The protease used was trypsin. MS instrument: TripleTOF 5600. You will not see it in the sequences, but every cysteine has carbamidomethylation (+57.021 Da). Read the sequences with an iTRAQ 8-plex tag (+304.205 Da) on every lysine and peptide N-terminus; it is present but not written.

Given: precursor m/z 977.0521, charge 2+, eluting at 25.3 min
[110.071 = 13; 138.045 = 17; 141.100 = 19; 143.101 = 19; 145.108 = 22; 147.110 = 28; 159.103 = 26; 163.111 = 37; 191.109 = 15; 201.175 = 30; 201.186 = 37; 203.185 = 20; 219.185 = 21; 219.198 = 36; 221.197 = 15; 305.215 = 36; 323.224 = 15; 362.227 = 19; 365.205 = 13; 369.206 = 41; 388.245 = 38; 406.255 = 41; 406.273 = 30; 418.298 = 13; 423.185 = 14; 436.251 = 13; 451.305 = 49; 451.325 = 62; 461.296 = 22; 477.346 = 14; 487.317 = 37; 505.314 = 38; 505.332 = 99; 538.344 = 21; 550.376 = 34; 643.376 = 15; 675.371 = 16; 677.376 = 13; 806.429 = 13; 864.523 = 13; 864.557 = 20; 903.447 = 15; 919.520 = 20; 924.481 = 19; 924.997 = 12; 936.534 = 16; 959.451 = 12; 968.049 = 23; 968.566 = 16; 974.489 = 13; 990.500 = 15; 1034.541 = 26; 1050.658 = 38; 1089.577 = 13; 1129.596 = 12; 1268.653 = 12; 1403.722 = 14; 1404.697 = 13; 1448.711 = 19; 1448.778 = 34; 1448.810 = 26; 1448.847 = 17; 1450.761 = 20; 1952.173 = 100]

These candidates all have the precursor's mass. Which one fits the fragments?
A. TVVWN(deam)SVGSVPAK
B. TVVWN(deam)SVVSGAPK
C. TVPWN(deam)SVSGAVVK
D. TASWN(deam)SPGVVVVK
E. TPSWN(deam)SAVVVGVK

C; TVPWN(deam)SVSGAVVK.

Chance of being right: 95%
What each peak is: 406.26 (b1), 451.33 (y1), 487.32 (b2-H2O), 505.33 (b2), 550.38 (y2), 864.56 (y6), 968.05 (precursor-H2O^2+), 968.57 (precursor-NH3^2+), 990.50 (b6), 1050.66 (y8), 1089.58 (b7), 1403.72 (b11), 1448.81 (y11)